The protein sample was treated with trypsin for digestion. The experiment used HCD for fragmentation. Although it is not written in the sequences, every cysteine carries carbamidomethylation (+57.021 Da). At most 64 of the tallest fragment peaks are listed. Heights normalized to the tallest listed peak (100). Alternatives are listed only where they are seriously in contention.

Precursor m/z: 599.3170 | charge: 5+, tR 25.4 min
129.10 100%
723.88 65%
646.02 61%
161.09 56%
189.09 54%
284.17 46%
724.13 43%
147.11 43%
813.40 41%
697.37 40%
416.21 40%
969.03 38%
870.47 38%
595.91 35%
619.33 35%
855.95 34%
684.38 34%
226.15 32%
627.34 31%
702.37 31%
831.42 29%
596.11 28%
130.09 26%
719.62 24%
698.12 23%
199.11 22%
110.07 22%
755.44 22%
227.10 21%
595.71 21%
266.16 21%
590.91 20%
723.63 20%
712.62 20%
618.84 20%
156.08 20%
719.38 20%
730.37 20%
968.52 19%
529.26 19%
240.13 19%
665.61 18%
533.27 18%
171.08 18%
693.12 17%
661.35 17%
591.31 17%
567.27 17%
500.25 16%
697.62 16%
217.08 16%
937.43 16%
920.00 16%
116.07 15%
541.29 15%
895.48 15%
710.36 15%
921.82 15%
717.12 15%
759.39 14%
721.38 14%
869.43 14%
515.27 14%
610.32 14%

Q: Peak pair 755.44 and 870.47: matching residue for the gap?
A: A difference of 115.03 is observed; it matches aspartate (D), residue mass 115.03.

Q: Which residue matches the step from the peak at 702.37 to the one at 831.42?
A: A residue mass of 129.04, that of glutamate (E), matches the observed gap of 129.05.

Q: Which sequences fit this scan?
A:
  TSEQKKEPEPKDEVLQQKDKTLEHK - high, 99%

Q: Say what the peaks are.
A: 110.07 [imm(H)], 129.10 [y1-H2O], 130.09 [y1-NH3], 147.11 [y1], 161.09 [a2], 171.08 [b2-H2O], 189.09 [b2], 199.11 [EP-CO internal], 217.08 [SE internal], 226.15 [PK internal], 227.10 [EP internal], 266.16 [y2-H2O], 284.17 [y2], 416.21 [b7²⁺], 529.26 [b9²⁺], 567.27 [PEPKD internal], 595.71 [prec-H2O⁵⁺], 595.91 [prec-NH3⁵⁺], 596.11 [prec-NH3⁵⁺+i], 610.32 [y5-NH3], 618.84 [y10-H2O²⁺], 619.33 [y10-NH3²⁺], 627.34 [y5], 646.02 [y16³⁺], 684.38 [y11²⁺], 702.37 [b6], 721.38 [y18³⁺], 755.44 [y6], 813.40 [b14²⁺], 831.42 [b7], 855.95 [y14²⁺], 870.47 [y7], 920.00 [y15²⁺], 968.52 [y16²⁺], 969.03 [y16²⁺+i]

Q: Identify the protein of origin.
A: Microtubule-associated protein 1A (MAP1A, P78559), residues 1353 to 1377.

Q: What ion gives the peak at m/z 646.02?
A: The peak at m/z 646.02 is assigned to y16³⁺, which represents the last 16 residues (PKDEVLQQKDKTLEHK), charge 3+.

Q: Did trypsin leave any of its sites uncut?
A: Yes: after K5, K6, K11, K18 and K20 (5 in all).

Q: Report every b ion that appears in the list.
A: b2, b6, b7, b9 and b14.